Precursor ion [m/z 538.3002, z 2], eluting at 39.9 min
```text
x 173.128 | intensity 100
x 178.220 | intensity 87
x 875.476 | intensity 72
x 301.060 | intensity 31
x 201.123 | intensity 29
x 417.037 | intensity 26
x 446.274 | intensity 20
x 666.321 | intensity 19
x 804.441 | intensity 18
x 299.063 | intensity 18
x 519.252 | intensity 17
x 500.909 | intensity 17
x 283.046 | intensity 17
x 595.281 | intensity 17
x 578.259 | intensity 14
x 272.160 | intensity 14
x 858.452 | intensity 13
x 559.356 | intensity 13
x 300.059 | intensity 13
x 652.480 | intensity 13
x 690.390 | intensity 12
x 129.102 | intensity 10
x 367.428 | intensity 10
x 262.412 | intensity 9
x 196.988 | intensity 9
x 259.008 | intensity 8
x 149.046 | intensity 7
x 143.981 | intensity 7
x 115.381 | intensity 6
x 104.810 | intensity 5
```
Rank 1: TVANMIK(+114.04)GK (high)
Modified residues: a diglycine remnant of ubiquitin on K7; Calculated monoisotopic mass: 1074.5856 Da; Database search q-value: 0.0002; Protein match: S-phase kinase-associated protein 1 (SKP1, P63208); Position in protein: 122-130; Species: Homo sapiens; Observed mass: 1074.586 Da
Marked peaks: 446.274 (y3), 559.356 (y4), 690.390 (y5), 804.441 (y6), 875.476 (y7), 201.123 (b2), 272.160 (b3), 129.102 (y1-H2O), 858.452 (y7-NH3), 173.128 (a2)

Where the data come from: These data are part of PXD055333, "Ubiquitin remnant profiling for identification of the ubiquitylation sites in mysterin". Sample: Homo sapiens. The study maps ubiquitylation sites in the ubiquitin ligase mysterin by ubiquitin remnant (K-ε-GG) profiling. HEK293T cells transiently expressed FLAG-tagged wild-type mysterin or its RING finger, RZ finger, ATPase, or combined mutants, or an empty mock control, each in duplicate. Experimental condition: strain: HEK293T; material: cells; genotype: mysterin wild type overexpression; extract: K-ε-GG ubiquitin remnant peptide enrichment. Proteolytic enzyme: trypsin. Setup: Orbitrap Fusion Lumos, HCD.